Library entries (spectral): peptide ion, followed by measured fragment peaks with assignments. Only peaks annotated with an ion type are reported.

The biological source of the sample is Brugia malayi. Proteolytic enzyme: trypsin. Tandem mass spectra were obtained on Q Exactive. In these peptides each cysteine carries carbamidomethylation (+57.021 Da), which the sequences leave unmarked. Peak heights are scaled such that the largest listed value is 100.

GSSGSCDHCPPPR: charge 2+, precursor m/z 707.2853
110.07:31 <imm H>
112.09:13 <imm R-NH3>
175.12:30 <y1>
195.11:13 <internal PP>
253.09:8 <internal DH>
255.15:9 <y2-NH3>
272.17:15 <y2>
298.10:15 <internal HC>
352.20:19 <y3-NH3>
369.22:24 <y3>
466.28:100 <y4>
591.74:11 <y10²⁺>
626.31:35 <y5>
698.28:13 <precursor-H2O²⁺>
763.36:24 <y6>
948.29:23 <b9>
How sure: 99%

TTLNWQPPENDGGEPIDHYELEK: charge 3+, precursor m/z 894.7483
101.07:3 <imm Q>
102.06:4 <imm E>
110.07:25 <imm H>
129.10:7 <y1-H2O>
130.06:7 <y2-NH3²⁺>
130.09:10 <y1-NH3>
136.08:7 <imm Y>
147.11:5 <y1>
159.09:13 <imm W>
167.12:2 <internal PP-CO>
175.11:8 <a2>
185.09:12 <b2-H2O>
195.11:4 <internal PP>
199.11:5 <internal PE-CO>
200.14:3 <internal LN-CO>
203.10:14 <b2>
209.09:4 <internal PE-H2O>
215.14:4 <internal TL>
227.10:7 <internal PE>
228.13:7 <internal LN>
253.09:7 <internal DH>
273.13:9 <internal NW-CO>
293.11:3 <internal YE>
298.17:13 <b3-H2O>
301.13:10 <internal NW>
315.14:5 <internal WQ>
326.17:4 <internal PID>
414.21:3 <internal LNW>
416.15:3 <internal DHY>
429.18:6 <internal NWQ>
430.23:11 <b4>
456.17:5 <internal PEND>
463.23:3 <internal PIDH>
518.28:4 <y4>
542.27:4 <internal LNWQ>
553.22:6 <internal PPEND>
572.29:3 <y9²⁺>
598.30:4 <b5-H2O>
599.28:4 <b5-NH3>
616.31:6 <b5>
726.35:7 <b6-H2O>
727.34:10 <b6-NH3>
744.36:8 <b6>
818.40:8 <y6>
889.07:8 <precursor-NH3³⁺>
921.41:7 <y16²⁺>
933.42:3 <y7>
960.92:3 <y17-H2O²⁺>
961.43:7 <y17-NH3²⁺>
969.94:100 <y17²⁺>
1024.96:10 <y18-H2O²⁺>
1025.45:16 <y18-NH3²⁺>
1127.00:11 <y19²⁺>
1143.56:8 <y9>
1184.01:4 <y20²⁺>
1184.52:8 <y20²⁺ isotope>
1386.64:5 <y12>
How sure: 99%

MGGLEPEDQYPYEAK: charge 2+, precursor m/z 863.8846
101.07:7 <imm Q>
102.06:20 <imm E>
104.05:29 <imm M>
129.10:21 <y1-H2O>
130.09:12 <y1-NH3>
136.08:29 <imm Y>
143.12:30 <internal GL-CO>
147.11:23 <y1>
161.07:7 <a2>
171.11:17 <internal GL>
189.07:44 <b2>
199.11:21 <internal EP-CO>
200.14:16 <y2-H2O>
218.10:7 <a3>
218.15:21 <y2>
227.10:26 <internal EP>
228.13:21 <internal GGL>
233.13:44 <internal YP-CO>
244.09:8 <internal DQ>
246.09:94 <b3>
261.12:22 <internal YP>
329.18:23 <y3-H2O>
331.18:45 <a4>
342.13:20 <internal PED>
347.19:13 <y3>
357.18:19 <internal GGLE>
359.17:22 <b4>
390.17:30 <internal PYE>
407.15:9 <internal DQY>
460.22:17 <a5>
461.20:11 <internal PYEA>
470.19:25 <internal PEDQ>
488.22:37 <b5>
607.31:74 <y5>
620.28:23 <y10²⁺>
633.25:15 <internal PEDQY>
770.37:22 <y6>
881.40:13 <y7-NH3>
1120.46:12 <b10>
1239.55:100 <y10>
1368.59:11 <y11>
1369.59:13 <y11 isotope>
How sure: 99%